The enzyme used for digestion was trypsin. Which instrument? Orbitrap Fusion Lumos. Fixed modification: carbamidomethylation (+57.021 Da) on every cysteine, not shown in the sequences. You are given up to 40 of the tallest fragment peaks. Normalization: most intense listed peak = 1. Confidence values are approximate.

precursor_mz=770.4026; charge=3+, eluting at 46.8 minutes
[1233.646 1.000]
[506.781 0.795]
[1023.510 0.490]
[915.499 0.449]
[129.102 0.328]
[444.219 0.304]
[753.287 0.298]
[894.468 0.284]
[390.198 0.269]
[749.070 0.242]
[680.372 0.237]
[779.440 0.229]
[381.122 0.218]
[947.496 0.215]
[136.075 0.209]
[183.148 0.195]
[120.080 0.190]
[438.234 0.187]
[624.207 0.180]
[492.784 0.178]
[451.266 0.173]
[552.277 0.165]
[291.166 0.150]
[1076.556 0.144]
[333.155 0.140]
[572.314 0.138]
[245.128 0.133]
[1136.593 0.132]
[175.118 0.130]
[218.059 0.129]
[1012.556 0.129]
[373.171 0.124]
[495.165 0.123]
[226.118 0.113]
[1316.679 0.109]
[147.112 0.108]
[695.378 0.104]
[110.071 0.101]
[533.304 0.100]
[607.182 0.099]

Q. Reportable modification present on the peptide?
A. Yes, record oxidation on M9.

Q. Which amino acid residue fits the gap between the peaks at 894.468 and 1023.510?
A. For a gap of 129.042, the match is glutamate (E), with residue mass 129.043.

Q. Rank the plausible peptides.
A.
  RATDKPFLM(ox)PIEDVFSITGR	0.90
  RATDKP(ox)FLMPIEDVFSITGR	0.05
The doubt is over which residue is modified.

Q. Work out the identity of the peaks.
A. {"immonium F": 120.080, "y1": 175.118, "b4": 444.219, "y5": 533.304, "b5": 572.314, "y6": 680.372, "precursor-CH4SO^3": 749.070, "y7": 779.440, "y8": 894.468, "b9-CH4SO": 1012.556, "y9": 1023.510, "b9": 1076.556, "y10": 1136.593, "y11": 1233.646, "y12-CH4SO": 1316.679}

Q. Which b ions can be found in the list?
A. b4, b5 and b9.

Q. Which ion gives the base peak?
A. You are looking at y11 at m/z 1233.646, which corresponds to the last 11 residues (PIEDVFSITGR), charge 1+.